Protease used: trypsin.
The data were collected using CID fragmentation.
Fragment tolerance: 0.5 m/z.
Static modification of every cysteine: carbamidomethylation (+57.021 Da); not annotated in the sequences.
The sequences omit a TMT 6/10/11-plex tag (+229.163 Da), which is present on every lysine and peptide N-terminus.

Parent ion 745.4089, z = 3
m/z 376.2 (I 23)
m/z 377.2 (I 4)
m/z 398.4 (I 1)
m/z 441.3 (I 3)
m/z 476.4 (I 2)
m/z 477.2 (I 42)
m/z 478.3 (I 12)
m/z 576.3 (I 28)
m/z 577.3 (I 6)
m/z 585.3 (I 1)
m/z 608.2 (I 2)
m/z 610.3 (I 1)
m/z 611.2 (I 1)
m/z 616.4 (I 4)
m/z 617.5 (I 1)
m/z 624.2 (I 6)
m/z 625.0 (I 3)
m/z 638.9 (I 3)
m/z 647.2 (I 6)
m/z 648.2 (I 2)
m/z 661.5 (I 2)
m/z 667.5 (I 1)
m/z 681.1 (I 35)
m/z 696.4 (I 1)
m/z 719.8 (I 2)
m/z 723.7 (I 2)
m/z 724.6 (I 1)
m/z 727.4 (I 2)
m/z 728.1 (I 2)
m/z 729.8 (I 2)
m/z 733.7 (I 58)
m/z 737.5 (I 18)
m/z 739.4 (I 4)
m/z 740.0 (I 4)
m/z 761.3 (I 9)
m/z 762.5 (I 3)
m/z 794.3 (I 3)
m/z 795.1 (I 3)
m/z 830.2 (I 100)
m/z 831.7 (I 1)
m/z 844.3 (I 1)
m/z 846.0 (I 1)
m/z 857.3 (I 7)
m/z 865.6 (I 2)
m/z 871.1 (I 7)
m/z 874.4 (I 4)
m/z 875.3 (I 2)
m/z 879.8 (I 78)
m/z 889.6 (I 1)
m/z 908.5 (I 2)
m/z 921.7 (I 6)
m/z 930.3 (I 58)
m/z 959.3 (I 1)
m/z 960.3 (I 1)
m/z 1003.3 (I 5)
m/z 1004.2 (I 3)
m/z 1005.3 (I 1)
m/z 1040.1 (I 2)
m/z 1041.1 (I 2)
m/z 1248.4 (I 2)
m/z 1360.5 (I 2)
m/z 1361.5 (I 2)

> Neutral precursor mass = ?
2233.205 Da; that is (m/z − 1.00728) times 3.

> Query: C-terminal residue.
That is lysine (K).

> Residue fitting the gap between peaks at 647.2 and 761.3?
Difference 114.1, in line with asparagine (N) (residue mass 114.0).

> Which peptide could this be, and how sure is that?
  FSFMTCPFILNAVTK | high

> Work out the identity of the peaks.
m/z 376.2: y1
m/z 477.2: y2
m/z 478.3: y2 iso1
m/z 576.3: y3
m/z 577.3: y3 iso1
m/z 616.4: y9^2+
m/z 624.2: b8^2+
m/z 647.2: y4
m/z 648.2: y4 iso1
m/z 681.1: b9^2+
m/z 737.5: b10^2+
m/z 739.4: prec-H2O^3+
m/z 761.3: y5
m/z 762.5: y5 iso1
m/z 794.3: b11^2+
m/z 830.2: b12^2+
m/z 857.3: y6-NH3
m/z 874.4: y6
m/z 875.3: y6 iso1
m/z 879.8: b13^2+
m/z 930.3: b14^2+
m/z 1003.3: b6
m/z 1004.2: b6 iso1

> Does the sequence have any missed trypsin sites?
Missed cleavages: none.

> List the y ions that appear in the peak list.
y1, y2, y3, y4, y5, y6 and y9.